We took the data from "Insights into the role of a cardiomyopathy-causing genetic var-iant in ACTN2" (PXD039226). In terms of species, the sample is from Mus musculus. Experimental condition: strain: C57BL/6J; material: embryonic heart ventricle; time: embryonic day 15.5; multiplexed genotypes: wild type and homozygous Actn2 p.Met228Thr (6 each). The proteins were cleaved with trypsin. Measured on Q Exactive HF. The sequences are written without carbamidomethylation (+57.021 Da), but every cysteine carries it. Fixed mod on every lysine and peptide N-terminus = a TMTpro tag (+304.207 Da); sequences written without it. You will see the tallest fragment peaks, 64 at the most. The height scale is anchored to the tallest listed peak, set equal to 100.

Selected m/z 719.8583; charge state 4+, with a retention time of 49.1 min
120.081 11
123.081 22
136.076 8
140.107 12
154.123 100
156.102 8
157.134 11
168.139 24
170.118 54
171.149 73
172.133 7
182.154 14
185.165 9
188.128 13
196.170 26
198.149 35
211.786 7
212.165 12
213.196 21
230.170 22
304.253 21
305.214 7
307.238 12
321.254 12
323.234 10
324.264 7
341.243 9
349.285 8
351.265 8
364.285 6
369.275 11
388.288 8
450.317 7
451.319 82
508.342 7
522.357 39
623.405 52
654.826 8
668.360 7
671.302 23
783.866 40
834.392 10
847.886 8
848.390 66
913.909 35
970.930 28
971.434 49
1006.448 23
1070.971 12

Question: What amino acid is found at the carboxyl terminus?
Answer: K = lysine.

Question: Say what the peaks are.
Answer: 451.319 -> y1; 522.357 -> y2; 623.405 -> y3; 654.826 -> b8^2; 783.866 -> b10^2; 848.390 -> b11^2; 913.909 -> b12^2; 970.930 -> b13^2; 1006.448 -> b14^2; 1070.971 -> b15^2; 305.214 -> intact tag; 971.434 -> b13^2+i

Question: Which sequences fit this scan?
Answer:
- EMTERLEDEEEMNAELTAK: high, 99%